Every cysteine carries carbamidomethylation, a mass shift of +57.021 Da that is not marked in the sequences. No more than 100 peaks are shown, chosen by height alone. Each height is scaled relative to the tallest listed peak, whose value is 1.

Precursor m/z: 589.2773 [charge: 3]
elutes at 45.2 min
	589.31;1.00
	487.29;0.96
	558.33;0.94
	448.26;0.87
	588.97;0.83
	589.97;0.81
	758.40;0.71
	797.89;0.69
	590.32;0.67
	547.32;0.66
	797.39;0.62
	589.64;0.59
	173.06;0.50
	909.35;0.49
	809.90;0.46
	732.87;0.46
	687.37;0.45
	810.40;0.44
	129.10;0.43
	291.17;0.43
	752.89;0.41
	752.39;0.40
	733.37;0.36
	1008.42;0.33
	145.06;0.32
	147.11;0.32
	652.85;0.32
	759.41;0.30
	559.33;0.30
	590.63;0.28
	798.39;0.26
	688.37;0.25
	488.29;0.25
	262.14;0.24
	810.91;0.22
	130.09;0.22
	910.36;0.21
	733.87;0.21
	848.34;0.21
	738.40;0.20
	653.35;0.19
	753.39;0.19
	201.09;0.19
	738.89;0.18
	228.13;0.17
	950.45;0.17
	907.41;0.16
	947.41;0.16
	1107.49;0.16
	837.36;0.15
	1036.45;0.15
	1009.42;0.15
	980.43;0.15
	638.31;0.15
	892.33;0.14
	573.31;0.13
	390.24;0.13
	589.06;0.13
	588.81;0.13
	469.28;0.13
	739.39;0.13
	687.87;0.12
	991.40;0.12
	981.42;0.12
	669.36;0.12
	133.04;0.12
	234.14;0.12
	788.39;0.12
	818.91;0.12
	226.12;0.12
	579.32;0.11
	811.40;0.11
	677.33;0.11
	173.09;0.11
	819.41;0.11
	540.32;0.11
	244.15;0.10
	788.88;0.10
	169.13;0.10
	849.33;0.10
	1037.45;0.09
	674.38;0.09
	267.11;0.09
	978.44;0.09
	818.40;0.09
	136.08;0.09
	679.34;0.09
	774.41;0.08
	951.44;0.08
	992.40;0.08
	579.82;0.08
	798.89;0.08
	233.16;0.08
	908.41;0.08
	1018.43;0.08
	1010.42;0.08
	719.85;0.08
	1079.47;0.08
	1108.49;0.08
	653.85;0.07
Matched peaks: 147.11 y1 +K, 234.14 y2 +S, 291.17 y3 +G, 390.24 y4 +V, 487.29 y5 +P, 244.15 y5^2, 558.33 y6 +A, 687.37 y7 +E, 758.40 y8 +A, 579.32 y12^2, 652.85 y13^2 +F, 732.87 y14^2 +C, 797.39 y15^2 +E, 173.06 b1 +(carb)-E, 909.35 b7, 1008.42 b8 +V, 129.10 y1-18, 130.09 y1-17, 469.28 y5-18, 540.32 y6-18, 669.36 y7-18, 788.39 y15-18^2, 892.33 b7-17, 991.40 b8-17, 145.06 a1, 980.43 a8, 173.09 AE-28 internal, 201.09 AE internal, 228.13 GVA internal, 133.04 Imm-C(cam), 488.29 y5 13C, 559.33 y6 13C, 579.82 y12^2 13C, 653.35 y13^2 13C, 653.85 y13^2 13C2, 688.37 y7 13C, 733.37 y14^2 13C, 733.87 y14^2 13C2, 759.41 y8 13C, 788.88 y15-18^2 13C, 797.89 y15^2 13C, 798.39 y15^2 13C2, 798.89 y15^2 13C3, 910.36 b7 13C, 981.42 a8 13C, 992.40 b8-17 13C, 1009.42 b8 13C, 1010.42 b8 13C2
Candidate: (carb)-EECFRSGVAEAPVGSK - firm, 99%
Mods: carbamylation on the N-terminus | Elemental formula: C73H116N22O27S | Error: -0.0 ppm | Matched intensity: 52% | Protein match: Bromodomain-containing protein 8 (BRD8, Q9H0E9) | Protein's organism: Homo sapiens | Precursor neutral mass: 1764.810 Da | Residues the ladder does not order: R5-G7

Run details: Sample: Homo sapiens. The sample: strain: U2OS; treatment: hydroxyurea; time: 24 h; extract: His10-SUMO-2 conjugate purification (denaturing). The peptides come from proteins digested with trypsin. Precursors were fragmented using HCD.